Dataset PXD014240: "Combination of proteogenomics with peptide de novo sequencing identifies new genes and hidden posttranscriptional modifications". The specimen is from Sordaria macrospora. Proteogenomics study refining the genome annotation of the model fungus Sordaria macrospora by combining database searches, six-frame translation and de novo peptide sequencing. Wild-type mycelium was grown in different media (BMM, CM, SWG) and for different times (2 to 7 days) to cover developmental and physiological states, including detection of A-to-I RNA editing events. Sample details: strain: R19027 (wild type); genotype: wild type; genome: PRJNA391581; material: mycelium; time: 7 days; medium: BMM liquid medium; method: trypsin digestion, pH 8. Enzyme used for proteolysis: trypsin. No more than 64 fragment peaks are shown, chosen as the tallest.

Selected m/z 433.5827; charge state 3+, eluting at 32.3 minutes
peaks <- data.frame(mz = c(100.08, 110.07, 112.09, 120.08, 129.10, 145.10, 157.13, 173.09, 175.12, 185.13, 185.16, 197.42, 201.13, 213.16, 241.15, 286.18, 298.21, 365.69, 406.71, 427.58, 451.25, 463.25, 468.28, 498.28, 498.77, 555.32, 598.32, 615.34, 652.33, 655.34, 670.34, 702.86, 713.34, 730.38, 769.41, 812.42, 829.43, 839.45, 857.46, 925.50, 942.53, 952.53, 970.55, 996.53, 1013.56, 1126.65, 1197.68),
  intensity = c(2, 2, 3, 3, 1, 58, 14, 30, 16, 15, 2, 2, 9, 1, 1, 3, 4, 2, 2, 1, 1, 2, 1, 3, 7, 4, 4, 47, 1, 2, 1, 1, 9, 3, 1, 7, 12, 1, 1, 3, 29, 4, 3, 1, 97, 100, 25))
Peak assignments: y9 (1126.65) | y8 (1013.56) | a2 (145.10) | y4 (615.34) | b2 (173.09) | y7 (942.53) | y10 (1197.68) | y1 (175.12) | int(AI) (185.13) | int(AI-CO) (157.13) | y5-NH3 (713.34) | y6-NH3 (812.42) | y8-NH3 2+ (498.77) | y9-NH3 2+ (555.32) | int(IAL) (298.21) | y4-NH3 (598.32) | y5 (730.38) | b3 (286.18) | imm. R-NH3 (112.09) | imm. F (120.08) | y7-NH3 (925.50) | y8-H2O 2+ (498.28) | int(LV-CO) (185.16) | y6-NH3 2+ (406.71) | y5 2+ (365.69) | y7-NH3 2+ (463.25) | imm. H (110.07) | y3-NH3 (451.25) | y8-NH3 (996.53) | y3 (468.28) | prec-H2O 3+ (427.58) | int(LV) (213.16)
What it could be:
#1 TAIALVDFHRR (very high, 99%)
Modified residues: none; Molecular formula: C58H95N19O15; Monoisotopic mass: 1297.7255 Da; Cleavages seen: 8 of 10; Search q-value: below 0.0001; Protein: Protein phosphatase methylesterase 1 (SMACR_00231, A0A8S9A1D1); Position in protein: 426-436; Taxon: Sordaria macrospora; Neutral mass: 1297.726 Da